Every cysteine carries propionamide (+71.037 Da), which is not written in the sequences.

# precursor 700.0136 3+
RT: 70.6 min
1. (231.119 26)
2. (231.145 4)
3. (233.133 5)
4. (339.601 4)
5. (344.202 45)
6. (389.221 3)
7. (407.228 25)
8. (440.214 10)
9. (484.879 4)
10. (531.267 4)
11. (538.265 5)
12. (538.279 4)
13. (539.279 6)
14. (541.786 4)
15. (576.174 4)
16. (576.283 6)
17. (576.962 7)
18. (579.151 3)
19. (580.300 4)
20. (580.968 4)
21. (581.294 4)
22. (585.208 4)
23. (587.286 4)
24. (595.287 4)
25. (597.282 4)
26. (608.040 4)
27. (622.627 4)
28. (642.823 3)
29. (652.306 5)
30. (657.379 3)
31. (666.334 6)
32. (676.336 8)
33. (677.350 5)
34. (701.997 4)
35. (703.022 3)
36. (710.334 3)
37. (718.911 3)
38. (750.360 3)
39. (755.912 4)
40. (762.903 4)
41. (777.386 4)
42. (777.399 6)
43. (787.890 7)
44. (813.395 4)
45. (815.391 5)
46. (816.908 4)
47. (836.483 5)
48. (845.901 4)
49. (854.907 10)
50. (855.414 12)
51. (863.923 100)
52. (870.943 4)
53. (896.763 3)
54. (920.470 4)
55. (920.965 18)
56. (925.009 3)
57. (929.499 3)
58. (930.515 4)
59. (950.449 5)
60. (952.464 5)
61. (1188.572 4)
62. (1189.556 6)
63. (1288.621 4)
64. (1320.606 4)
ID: [Formyl]-MVIPGGIDVHTHFQMPYK
Estimated confidence: 85%
Modified residues: formylation on the N-terminus; Matched intensity: 56%; Protein match: Dihydropyrimidinase-related protein 3 (DPYSL3, Q14195); Protein positions: 64-81; Neutral mass: 2097.019 Da; Order not fixed by the main ion series: M1-V2, G5-V9, H10-T11, P16-K18
Assigned peaks:
ion	m/z
a2	231.119
a3	344.202
y3	407.228
internal PGGID	440.214
y4	538.265
internal PGGIDV	539.279
y15^3	576.283
y5	666.334
y6	813.395
y14^2	815.391
y15-H2O^2	854.907
y15-NH3^2	855.414
y15^2	863.923
y16^2	920.470
y7	950.449
y9	1188.572

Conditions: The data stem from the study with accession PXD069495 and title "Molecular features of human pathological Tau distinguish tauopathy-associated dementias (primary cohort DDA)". Biological source: Homo sapiens. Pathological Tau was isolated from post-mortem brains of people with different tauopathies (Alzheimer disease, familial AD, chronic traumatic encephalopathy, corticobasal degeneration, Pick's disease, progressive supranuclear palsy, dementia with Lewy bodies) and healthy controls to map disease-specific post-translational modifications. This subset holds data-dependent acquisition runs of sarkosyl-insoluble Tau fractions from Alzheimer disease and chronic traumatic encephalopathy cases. Recorded for this sample: material: cerebral cortex; clinical group: chronic traumatic encephalopathy; extract: sarkosyl-insoluble fraction. Peptides were generated by digestion with trypsin. Run on timsTOF Pro.